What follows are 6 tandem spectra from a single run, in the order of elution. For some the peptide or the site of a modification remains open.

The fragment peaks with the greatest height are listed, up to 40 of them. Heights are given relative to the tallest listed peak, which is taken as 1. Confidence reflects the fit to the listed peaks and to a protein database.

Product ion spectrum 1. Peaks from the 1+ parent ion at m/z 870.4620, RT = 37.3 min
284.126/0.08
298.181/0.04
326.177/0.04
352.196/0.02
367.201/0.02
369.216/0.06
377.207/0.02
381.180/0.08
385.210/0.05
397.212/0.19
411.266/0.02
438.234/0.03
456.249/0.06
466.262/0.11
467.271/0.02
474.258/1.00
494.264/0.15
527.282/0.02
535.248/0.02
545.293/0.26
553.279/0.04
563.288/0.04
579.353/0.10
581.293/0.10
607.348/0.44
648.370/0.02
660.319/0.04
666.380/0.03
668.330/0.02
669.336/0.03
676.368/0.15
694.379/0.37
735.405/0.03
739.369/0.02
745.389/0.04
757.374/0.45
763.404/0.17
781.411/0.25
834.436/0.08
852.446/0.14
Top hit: IPDAPLSSA
Reliability: high, 98%
PTMs: none
Explained intensity: 92%
Fragment matches: y5 (474.258); y8 (757.374); b6 (607.348); b7 (694.379); y6 (545.293); b8 (781.411); b4 (397.212); b8-H2O (763.404); b5 (494.264); b7-H2O (676.368); p-H2O (852.446); a5 (466.262); PDAPLS internal (581.293); a6 (579.353); PDA internal (284.126); PDAP internal (381.180); a4 (369.216); y5-H2O (456.249); PLSS internal (385.210); a3 (298.181); y7 (660.319); b3 (326.177); a7 (666.380); y8-H2O (739.369); a5 isotope (467.271); y6-H2O (527.282); y4 (377.207)

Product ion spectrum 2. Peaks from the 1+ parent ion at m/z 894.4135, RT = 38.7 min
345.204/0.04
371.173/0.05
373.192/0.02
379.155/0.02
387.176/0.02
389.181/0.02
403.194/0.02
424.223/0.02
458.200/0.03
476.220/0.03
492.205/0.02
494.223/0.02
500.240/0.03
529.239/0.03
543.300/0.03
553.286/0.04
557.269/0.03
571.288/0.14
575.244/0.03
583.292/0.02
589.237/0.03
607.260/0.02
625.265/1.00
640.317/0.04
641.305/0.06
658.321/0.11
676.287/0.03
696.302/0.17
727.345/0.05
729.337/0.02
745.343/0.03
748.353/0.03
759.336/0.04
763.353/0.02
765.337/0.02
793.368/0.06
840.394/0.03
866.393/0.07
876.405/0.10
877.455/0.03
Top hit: TPAPGFSSM
Reliability: high, 99%
PTMs: none
Explained intensity: 63%
Fragment matches: y6 (625.265); y7 (696.302); b6 (571.288); b7 (658.321); b8-H2O (727.345); PAPGFS internal (557.269); a6 (543.300); PGFSS internal (476.220); b5 (424.223); PGFS internal (389.181); APGF internal (373.192); y6-H2O (607.260)

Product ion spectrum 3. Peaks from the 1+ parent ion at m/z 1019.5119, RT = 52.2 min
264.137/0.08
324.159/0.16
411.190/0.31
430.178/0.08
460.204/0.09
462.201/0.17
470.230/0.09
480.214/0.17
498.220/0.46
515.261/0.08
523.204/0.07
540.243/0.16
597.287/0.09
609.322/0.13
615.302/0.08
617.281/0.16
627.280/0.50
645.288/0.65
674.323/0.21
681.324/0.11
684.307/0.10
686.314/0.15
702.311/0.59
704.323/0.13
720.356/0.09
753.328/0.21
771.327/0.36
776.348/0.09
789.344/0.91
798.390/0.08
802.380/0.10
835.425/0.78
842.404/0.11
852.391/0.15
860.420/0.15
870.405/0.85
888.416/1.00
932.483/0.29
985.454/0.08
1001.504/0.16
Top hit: SPPESFGSVL
Reliability: high, 99%
PTMs: none
Explained intensity: 78%
Fragment matches: b9 (888.416); b8 (789.344); b9-H2O (870.405); y8 (835.425); b6 (645.288); b7 (702.311); b6-H2O (627.280); b5 (498.220); b8-H2O (771.327); b4 (411.190); y9 (932.483); a7 (674.323); b5-H2O (480.214); p-H2O (1001.504); PPE internal (324.159); a9 (860.420); y6 (609.322); b7-H2O (684.307); a5 (470.230); y7-H2O (720.356)

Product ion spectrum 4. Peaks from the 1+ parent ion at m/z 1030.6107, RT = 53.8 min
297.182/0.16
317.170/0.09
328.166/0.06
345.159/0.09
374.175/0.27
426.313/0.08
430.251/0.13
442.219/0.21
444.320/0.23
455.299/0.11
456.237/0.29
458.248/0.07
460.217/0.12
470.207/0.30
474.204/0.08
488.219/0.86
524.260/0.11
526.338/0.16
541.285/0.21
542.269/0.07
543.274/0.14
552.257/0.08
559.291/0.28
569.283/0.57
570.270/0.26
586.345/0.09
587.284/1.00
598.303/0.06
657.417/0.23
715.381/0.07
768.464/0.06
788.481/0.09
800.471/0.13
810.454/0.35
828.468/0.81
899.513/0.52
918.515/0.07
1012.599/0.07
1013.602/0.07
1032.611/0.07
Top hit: ELMNVKLAL
Reliability: high, 99%
PTMs: none
Explained intensity: 73%
Fragment matches: b5 (587.284); b4 (488.219); b7 (828.468); b5-H2O (569.283); b8 (899.513); b7-H2O (810.454); b4-H2O (470.207); a5 (559.291); b3 (374.175); b5-NH3 (570.270); y4 (444.320); a7 (800.471); a4 (460.217); NVKL internal (455.299); MNV internal (345.159); y7 (788.481); y4-H2O (426.313); b6 (715.381); p-H2O isotope (1013.602); LMNV internal (458.248); p-H2O (1012.599)

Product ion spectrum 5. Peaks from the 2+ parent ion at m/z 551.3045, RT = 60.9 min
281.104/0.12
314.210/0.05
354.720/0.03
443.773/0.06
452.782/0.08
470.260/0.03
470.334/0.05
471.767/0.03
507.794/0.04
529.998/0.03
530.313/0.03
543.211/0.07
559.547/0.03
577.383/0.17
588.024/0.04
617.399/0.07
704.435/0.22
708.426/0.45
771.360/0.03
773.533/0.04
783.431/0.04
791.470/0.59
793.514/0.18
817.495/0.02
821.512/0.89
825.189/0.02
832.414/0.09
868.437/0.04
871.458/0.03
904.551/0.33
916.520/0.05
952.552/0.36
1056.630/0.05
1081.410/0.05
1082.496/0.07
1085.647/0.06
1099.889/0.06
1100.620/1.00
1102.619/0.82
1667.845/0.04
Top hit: LRPPIMIMM
Reliability: high, 99%
PTMs: none
Explained intensity: 35%
Fragment matches: b7 (821.512); b6 (708.426); b8 (952.552); a7 (793.514); b5 (577.383); y2 (281.104); y7 (832.414); b6 2+ (354.720)

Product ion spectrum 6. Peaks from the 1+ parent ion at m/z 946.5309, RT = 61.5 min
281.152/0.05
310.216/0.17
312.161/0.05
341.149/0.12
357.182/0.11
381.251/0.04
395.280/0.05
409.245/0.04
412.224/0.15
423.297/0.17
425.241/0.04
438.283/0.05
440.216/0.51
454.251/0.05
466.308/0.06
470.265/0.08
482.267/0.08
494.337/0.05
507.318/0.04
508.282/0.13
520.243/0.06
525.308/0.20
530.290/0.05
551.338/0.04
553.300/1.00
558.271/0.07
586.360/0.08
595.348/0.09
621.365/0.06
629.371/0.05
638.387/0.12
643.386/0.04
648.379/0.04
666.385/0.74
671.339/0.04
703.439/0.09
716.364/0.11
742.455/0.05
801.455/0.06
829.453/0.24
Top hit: AGDPVILYV
Reliability: low, 60%
Also possible: DPQVILYV, low, 40%
Fragment matches (best match): b6 (553.300); b7 (666.385); b5 (440.216); b8 (829.453); a6 (525.308); PVI internal (310.216); PVIL internal (423.297); a5 (412.224); b4 (341.149); a7 (638.387); y6 (703.439); PVILY internal (586.360); a8 (801.455); DPV internal (312.161); y2 (281.152); y4 (507.318); DPVI internal (425.241); b7-H2O (648.379)

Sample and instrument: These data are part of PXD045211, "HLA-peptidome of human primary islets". The origin of the sample is Homo sapiens. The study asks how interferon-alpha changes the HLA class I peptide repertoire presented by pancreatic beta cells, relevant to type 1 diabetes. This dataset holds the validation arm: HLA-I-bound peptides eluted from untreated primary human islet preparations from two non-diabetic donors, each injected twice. The experiment did not involve protease digestion of the sample. Instrument of acquisition: timsTOF SCP.